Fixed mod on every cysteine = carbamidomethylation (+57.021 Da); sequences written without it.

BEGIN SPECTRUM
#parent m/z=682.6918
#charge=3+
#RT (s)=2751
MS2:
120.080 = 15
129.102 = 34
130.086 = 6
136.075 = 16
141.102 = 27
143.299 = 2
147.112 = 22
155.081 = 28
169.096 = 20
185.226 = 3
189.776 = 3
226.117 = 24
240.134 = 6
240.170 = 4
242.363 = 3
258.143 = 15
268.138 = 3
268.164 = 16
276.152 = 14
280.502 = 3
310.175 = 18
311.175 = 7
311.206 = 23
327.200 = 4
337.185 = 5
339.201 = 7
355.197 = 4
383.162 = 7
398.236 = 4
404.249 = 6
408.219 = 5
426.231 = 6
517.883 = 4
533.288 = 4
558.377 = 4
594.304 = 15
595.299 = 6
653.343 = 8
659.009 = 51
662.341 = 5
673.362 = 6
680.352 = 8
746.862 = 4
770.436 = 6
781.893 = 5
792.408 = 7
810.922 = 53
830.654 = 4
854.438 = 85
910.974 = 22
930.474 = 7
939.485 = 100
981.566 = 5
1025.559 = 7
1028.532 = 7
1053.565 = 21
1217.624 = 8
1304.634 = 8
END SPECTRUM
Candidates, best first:
#1 APGLSPARPLFGSDFEKEK (99%)
PTMs: none; Formula: C93H144N24O28; Bond coverage: 10 of 18; Protein match: Interferon regulatory factor 2-binding protein 1 (IRF2BP1, Q8IU81); Position in protein: 182-200; Organism: Homo sapiens
Peak identities: imm. F 120.080 | y(1)-H2O 129.102 | y(1)-NH3 130.086 | a(2) 141.102 | y(1) 147.112 | int. PG 155.081 | b(2) 169.096 | b(3) 226.117 | y(2)-H2O 258.143 | int. PGL 268.164 | y(2) 276.152 | a(4) 311.206 | b(4) 339.201 | int. PGLS 355.197 | a(5) 398.236 | y(3) 404.249 | b(5)-H2O 408.219 | b(5) 426.231 | y(4) 533.288 | y(18) 3+ 659.009 | y(5)-H2O 662.341 | y(5) 680.352 | y(14) 2+ 810.922 | y(15) 2+ 854.438 | y(16) 2+ 910.974 | y(17)-H2O 2+ 930.474 | y(17) 2+ 939.485

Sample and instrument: The origin of the sample is Homo sapiens. Fragmentation was carried out by HCD.